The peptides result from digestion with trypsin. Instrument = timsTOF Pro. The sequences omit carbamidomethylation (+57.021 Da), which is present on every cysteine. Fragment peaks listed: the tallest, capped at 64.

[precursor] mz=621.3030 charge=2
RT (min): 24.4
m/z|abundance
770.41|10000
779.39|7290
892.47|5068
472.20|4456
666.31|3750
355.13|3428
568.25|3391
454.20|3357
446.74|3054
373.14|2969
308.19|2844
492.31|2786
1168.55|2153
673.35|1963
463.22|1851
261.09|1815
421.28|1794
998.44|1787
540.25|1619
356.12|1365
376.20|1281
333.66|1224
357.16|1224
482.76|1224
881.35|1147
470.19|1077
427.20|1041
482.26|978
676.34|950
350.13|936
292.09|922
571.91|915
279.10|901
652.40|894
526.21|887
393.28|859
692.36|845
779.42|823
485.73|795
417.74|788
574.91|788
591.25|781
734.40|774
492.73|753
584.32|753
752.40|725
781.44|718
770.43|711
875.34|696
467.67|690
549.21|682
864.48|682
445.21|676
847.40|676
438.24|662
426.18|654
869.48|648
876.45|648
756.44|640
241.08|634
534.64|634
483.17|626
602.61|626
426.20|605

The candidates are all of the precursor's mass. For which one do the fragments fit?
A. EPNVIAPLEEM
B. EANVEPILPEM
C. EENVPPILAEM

Answer C: EENVPPILAEM. The b and y ion matches total 1 for A, 1 for B and 11 for C.

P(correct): 99%
What each peak is: 241.08: b(2)-H2O | 261.09: y(2)-H2O | 279.10: y(2) | 308.19: PPI internal | 350.13: y(3) | 355.13: b(3)-H2O | 373.14: b(3) | 421.28: PPIL internal | 445.21: y(4)-H2O | 454.20: b(4)-H2O | 463.22: y(4) | 472.20: b(4) | 492.31: PPILA internal | 666.31: b(6) | 673.35: y(6) | 752.40: y(7)-H2O | 770.41: y(7) | 779.39: b(7) | 864.48: a(8) | 869.48: y(8) | 892.47: b(8)